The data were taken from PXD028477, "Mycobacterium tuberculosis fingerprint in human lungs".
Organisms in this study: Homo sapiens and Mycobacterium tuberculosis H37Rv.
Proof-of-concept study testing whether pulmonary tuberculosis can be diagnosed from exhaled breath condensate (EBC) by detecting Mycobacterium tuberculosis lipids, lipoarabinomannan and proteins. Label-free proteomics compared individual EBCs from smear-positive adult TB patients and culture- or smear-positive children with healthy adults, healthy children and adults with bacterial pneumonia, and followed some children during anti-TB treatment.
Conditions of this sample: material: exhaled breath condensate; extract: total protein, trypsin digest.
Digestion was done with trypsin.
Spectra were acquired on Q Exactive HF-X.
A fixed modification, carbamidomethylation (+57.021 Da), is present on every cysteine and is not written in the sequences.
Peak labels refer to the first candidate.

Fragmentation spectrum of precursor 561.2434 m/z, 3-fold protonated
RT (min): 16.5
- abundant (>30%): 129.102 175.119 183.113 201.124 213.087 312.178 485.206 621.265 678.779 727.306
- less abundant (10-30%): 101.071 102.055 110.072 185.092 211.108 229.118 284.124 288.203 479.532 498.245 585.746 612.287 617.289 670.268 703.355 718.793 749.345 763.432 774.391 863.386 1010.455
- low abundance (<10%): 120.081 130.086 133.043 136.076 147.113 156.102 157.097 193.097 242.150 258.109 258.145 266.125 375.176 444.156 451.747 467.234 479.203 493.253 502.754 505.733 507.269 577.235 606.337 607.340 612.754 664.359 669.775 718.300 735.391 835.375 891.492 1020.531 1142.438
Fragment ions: 102.055 [a1] | 110.072 [immonium H] | 120.081 [immonium F] | 133.043 [immonium C(cam)] | 175.119 [y1] | 185.092 [internal-PD-CO] | 201.124 [a2] | 211.108 [b2-H2O] | 213.087 [internal-PD] | 229.118 [b2] | 284.124 [internal-PDA] | 312.178 [y2] | 375.176 [y6 2+] | 444.156 [internal-PDAC] | 485.206 [y12 3+] | 498.245 [y4] | 505.733 [y8 2+] | 577.235 [y9-NH3 2+] | 585.746 [y9 2+] | 612.287 [y5] | 612.754 [y10-NH3 2+] | 669.775 [y11-H2O 2+] | 670.268 [y11-NH3 2+] | 678.779 [y11 2+] | 718.300 [y12-H2O 2+] | 718.793 [y12-NH3 2+] | 727.306 [y12 2+] | 749.345 [y6] | 863.386 [y7] | 1010.455 [y8]
Best candidate: EVPDACFNHNGEHR, 0.99
Modified residues: only the fixed ones
Formula: C69H100N24O24S
Matched intensity: 60%
Bonds covered: 10 of 13
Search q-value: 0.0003
Protein match: Thrombospondin-1 (THBS1, P07996)
Protein's organism: Homo sapiens
Observed mass: 1680.708 Da
Residues the ladder does not order: E1-V2, D4-A5, G11-E12